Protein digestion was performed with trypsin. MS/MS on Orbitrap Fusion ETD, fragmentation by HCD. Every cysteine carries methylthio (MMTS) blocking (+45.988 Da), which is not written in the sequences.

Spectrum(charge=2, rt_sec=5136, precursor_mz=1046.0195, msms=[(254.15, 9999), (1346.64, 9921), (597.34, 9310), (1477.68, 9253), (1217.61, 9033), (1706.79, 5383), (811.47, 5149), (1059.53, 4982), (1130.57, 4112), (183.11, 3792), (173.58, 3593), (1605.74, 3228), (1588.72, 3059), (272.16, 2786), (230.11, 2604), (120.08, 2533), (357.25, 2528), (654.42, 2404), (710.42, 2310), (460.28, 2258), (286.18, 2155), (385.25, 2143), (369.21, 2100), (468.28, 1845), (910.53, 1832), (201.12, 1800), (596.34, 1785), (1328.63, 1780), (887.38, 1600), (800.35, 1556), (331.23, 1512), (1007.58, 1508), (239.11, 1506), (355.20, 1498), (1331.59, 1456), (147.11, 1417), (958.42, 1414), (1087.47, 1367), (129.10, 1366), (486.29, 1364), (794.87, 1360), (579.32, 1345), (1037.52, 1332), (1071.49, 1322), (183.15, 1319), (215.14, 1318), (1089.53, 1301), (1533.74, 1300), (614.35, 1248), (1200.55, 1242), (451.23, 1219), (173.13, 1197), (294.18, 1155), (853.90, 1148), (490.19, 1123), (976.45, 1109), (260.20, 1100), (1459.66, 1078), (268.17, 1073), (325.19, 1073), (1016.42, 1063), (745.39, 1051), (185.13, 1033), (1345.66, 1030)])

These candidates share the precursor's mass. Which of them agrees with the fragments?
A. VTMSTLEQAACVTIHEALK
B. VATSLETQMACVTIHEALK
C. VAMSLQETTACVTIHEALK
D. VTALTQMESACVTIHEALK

Selected: D, VTALTQMESACVTIHEALK.

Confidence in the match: 99%
Peak assignments: 147.11 (y1), 260.20 (y2), 331.23 (y3), 460.28 (y4), 597.34 (y5), 710.42 (y6), 811.47 (y7), 910.53 (y8), 1059.53 (y9), 1130.57 (y10), 1217.61 (y11), 1346.64 (y12), 1477.68 (y13), 1605.74 (y14), 1706.79 (y15), 853.90 (y15++), 201.12 (b2), 272.16 (b3), 385.25 (b4), 486.29 (b5), 614.35 (b6), 745.39 (b7), 129.10 (y1-H2O), 579.32 (y5-H2O), 1328.63 (y12-H2O), 1459.66 (y13-H2O), 1588.72 (y14-NH3), 794.87 (y14-NH3++), 183.11 (b2-H2O), 254.15 (b3-H2O), 468.28 (b5-H2O), 596.34 (b6-H2O), 173.13 (a2), 357.25 (a4), 1037.52 (prec-NH3++), 185.13 (internal AL), 215.14 (internal LT), 230.11 (internal TQ), 268.17 (internal TAL-H2O), 286.18 (internal TAL), 451.23 (internal IHEA), 490.19 (internal TQME)